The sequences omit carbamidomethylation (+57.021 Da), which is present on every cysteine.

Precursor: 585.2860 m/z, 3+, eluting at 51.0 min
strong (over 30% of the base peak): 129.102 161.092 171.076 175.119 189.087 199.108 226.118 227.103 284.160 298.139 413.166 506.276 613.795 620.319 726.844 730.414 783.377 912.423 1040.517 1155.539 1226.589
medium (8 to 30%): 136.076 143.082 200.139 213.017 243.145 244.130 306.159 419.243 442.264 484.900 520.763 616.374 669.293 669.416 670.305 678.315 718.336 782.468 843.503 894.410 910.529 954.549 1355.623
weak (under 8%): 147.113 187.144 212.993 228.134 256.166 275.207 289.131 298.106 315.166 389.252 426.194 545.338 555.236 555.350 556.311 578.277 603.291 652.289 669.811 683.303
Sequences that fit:
- STLPEADKEYNSIMR [confident]
PTMs: none; Formula: C74H120N20O27S; Theoretical neutral mass: 1752.8352 Da; Error: +0.5 ppm; Backbone bonds with an ion: 13 of 14; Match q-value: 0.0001; Taxon: Dreissena polymorpha
Assigned peaks: [(912.423, "y7"), (227.103, "PE internal"), (783.377, "y6"), (199.108, "PE-28 internal"), (171.076, "b2-18"), (726.844, "y12^2+"), (1226.589, "y10"), (189.087, "b2"), (1040.517, "y8"), (284.160, "b3-18"), (620.319, "y5"), (175.119, "y1"), (506.276, "y4"), (413.166, "PEAD internal"), (613.795, "y10^2+"), (161.092, "a2"), (1155.539, "y9"), (298.139, "PEA internal"), (484.900, "y12^3+"), (136.076, "imm Y"), (520.763, "y8^2+"), (678.315, "y11^2+"), (306.159, "y2"), (1355.623, "y11"), (419.243, "y3"), (670.305, "PEADKE internal"), (244.130, "DK internal"), (894.410, "y7-18"), (718.336, "y12-17^2+"), (578.277, "y9^2+"), (603.291, "y5-17"), (315.166, "ADK internal"), (289.131, "y2-17")]

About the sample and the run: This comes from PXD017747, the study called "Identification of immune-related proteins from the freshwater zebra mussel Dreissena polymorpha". Derived from Dreissena polymorpha. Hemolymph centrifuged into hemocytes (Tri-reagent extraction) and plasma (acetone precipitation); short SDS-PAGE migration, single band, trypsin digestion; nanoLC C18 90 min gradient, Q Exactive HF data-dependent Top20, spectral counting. Protein cleavage by trypsin. Tandem mass spectra were obtained on Q Exactive HF.